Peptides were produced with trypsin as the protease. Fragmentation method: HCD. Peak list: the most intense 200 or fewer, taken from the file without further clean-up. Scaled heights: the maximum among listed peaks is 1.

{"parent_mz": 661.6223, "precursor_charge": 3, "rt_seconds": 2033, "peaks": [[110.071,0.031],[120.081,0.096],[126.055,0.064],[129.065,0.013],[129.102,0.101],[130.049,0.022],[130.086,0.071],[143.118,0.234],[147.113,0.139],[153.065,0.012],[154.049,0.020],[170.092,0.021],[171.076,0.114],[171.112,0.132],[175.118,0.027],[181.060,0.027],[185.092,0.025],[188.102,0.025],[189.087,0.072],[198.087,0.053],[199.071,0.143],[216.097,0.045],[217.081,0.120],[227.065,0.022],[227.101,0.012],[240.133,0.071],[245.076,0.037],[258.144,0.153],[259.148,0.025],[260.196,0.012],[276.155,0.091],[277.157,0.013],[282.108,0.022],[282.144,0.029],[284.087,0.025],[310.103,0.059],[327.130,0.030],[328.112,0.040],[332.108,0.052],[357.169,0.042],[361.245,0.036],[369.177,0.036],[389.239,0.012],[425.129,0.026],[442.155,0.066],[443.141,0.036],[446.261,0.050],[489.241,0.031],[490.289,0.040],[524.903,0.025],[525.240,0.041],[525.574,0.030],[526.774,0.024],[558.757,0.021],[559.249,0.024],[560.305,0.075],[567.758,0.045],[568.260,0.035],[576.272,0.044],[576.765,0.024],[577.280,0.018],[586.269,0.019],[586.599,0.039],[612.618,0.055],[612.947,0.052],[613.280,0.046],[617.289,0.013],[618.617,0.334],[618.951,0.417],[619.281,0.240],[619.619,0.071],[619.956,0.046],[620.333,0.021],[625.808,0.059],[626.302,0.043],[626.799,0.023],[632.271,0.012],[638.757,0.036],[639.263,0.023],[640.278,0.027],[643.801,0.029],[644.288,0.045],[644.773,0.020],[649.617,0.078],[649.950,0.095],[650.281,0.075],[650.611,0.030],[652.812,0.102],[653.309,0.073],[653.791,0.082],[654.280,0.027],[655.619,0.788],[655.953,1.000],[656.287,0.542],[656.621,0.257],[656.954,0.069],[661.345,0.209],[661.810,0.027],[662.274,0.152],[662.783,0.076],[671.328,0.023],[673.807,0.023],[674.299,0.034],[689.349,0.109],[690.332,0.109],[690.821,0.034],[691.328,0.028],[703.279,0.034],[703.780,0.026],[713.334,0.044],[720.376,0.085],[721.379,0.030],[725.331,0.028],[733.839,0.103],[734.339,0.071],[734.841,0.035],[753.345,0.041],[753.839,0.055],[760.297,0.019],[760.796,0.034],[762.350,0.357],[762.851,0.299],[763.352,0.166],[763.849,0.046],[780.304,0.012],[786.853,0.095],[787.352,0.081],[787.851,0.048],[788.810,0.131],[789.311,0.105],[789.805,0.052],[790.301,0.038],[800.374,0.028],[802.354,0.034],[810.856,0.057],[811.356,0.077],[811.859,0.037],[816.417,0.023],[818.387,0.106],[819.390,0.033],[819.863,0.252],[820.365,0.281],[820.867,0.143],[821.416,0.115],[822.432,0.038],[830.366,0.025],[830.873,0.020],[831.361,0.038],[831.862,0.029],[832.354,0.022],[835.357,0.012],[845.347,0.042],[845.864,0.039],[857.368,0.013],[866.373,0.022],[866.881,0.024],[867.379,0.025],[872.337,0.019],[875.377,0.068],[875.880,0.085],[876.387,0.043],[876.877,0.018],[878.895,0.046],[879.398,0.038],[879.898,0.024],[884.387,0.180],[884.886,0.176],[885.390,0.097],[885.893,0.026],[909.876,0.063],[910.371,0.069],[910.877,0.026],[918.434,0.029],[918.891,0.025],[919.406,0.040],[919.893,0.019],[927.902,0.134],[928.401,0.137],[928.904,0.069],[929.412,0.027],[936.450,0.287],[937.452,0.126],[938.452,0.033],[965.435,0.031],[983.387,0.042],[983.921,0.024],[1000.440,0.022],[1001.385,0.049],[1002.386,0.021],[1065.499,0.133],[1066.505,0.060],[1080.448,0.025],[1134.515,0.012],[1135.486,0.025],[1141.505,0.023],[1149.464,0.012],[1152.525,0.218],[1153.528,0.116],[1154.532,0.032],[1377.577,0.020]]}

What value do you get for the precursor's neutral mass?
The value is 1981.845 Da, the product of (m/z − 1.00728) and 3.

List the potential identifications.
QSEDGSEREFEENGLEK, 0.99

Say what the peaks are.
120.081  immonium F
129.102  y1-H2O
130.086  y1-NH3
143.118  internal GL-CO
147.113  y1
171.112  internal GL
188.102  a2
189.087  internal SE-CO
198.087  b2-H2O
199.071  b2-NH3
216.097  b2
217.081  internal SE
227.065  internal ED-H2O
245.076  internal ED
258.144  y2-H2O
259.148  y2-H2O iso1
276.155  y2
277.157  y2 iso1
327.130  b3-H2O
328.112  b3-NH3
332.108  internal SED
389.239  y3
442.155  b4-H2O
443.141  b4-NH3
446.261  y4
560.305  y5
617.289  y10-NH3^2
625.808  y10^2
638.757  b11-H2O^2
639.263  b11-H2O^2 iso1
655.619  prec-H2O^3
655.953  prec-H2O^3 iso1
656.287  prec-H2O^3 iso2
656.621  prec-H2O^3 iso3
671.328  y6-H2O
689.349  y6
690.332  y11^2
703.279  b12-H2O^2
703.780  b12-H2O^2 iso1
725.331  y12-NH3^2
733.839  y12^2
734.339  y12^2 iso1
734.841  y12^2 iso2
753.345  y13-H2O^2
753.839  y13-NH3^2
760.297  b13-H2O^2
760.796  b13-NH3^2
762.350  y13^2
762.851  y13^2 iso1
763.352  y13^2 iso2
763.849  y13^2 iso3
788.810  b14-H2O^2
789.311  b14-H2O^2 iso1
800.374  y7-H2O
810.856  y14-H2O^2
811.356  y14-NH3^2
811.859  y14-NH3^2 iso1
818.387  y7
819.390  y7 iso1
819.863  y14^2
820.365  y14^2 iso1
820.867  y14^2 iso2
845.347  b15-H2O^2
872.337  b8-NH3
875.377  y15-H2O^2
875.880  y15-NH3^2
876.387  y15-NH3^2 iso1
884.387  y15^2
884.886  y15^2 iso1
885.390  y15^2 iso2
885.893  y15^2 iso3
909.876  b16-H2O^2
910.371  b16-H2O^2 iso1
910.877  b16-H2O^2 iso2
927.902  y16^2
928.401  y16^2 iso1
928.904  y16^2 iso2
929.412  y16^2 iso3
1001.385  b9-NH3
1002.386  b9-NH3 iso1

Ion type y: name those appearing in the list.
y1, y2, y3, y4, y5, y6, y7, y10, y11, y12, y13, y14, y15 and y16.

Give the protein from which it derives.
17S U2 SnRNP complex component HTATSF1 (HTATSF1, O43719), residues 556 to 572.

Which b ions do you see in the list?
b2.